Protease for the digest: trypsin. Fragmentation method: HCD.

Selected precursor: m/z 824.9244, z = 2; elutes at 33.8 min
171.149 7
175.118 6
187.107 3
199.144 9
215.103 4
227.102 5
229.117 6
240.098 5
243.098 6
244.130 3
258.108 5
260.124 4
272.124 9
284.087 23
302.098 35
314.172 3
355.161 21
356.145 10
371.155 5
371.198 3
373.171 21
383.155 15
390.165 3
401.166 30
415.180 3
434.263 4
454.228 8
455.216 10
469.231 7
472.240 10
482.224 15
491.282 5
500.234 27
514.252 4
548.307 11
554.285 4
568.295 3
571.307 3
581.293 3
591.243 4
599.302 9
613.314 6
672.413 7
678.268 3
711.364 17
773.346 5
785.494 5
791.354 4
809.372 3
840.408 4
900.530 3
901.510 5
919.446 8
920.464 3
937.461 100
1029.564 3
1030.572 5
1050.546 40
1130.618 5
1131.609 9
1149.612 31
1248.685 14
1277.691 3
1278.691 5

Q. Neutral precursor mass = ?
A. 1647.834 Da, found by subtracting 1.00728 from the m/z and multiplying the difference by 2.

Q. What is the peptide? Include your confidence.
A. EGDVVVLPEYGGSSLK, probability 99%

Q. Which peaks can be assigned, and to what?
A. VV-CO internal 171.149, DV-CO internal 187.107, VV internal 199.144, DV internal 215.103, PE internal 227.102, GDV internal 272.124, b3-H2O 284.087, b3 302.098, DVV internal 314.172, a4 373.171, b4-H2O 383.155, PEY internal 390.165, b4 401.166, y4 434.263, y9(2+) 469.231, a5 472.240, b5-H2O 482.224, y5 491.282, b5 500.234, y6 548.307, a6 571.307, b6-H2O 581.293, PEYGGS internal 591.243, b6 599.302, y7 711.364, y8 840.408, y9-H2O 919.446, b9-H2O 920.464, y9 937.461, y10 1050.546, y11-H2O 1131.609, y11 1149.612, y12 1248.685

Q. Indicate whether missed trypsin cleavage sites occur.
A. Missed sites: 0.

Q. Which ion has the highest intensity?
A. m/z 937.461 is due to y9, that is, the last 9 residues (PEYGGSSLK), charge 1+.

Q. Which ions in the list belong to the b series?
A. b3, b4, b5 and b6.